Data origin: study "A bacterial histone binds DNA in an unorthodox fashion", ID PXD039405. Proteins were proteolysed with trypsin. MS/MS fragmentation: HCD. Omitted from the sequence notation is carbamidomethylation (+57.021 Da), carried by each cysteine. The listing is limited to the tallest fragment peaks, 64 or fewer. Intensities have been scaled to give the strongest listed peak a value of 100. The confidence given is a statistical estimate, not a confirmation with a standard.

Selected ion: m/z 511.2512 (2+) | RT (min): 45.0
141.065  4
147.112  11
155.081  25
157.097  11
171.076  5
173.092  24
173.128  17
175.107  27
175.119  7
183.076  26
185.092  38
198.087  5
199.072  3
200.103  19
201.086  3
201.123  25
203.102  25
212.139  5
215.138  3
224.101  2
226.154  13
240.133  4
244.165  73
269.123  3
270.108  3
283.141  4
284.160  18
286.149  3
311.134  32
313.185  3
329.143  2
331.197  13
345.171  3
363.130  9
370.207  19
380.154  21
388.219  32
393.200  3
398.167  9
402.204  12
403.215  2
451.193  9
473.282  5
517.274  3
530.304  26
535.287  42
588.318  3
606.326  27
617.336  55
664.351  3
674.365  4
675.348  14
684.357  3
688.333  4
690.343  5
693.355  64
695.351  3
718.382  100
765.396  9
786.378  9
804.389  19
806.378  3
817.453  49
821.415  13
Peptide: EAQSAFGSPK (99%)
PTMs: none
Elemental formula: C44H68N12O16
Theoretical neutral mass: 1020.4876 Da
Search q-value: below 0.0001
Peak identities: y1 147.11; int. SP-28 157.10; a2 173.09; b2-18 183.08; int. SP 185.09; int. AQ 200.10; b2 201.09; y2-18 226.15; y2 244.17; b3-18 311.13; y3-18 313.19; b3 329.14; y3 331.20; y4-18 370.21; y4 388.22; b4-18 398.17; y8-18^2+ 402.20; y5-18 517.27; y5 535.29; y6-18 588.32; y6 606.33; y7-18 675.35; y7 693.36; y8-17 804.39; y8 821.42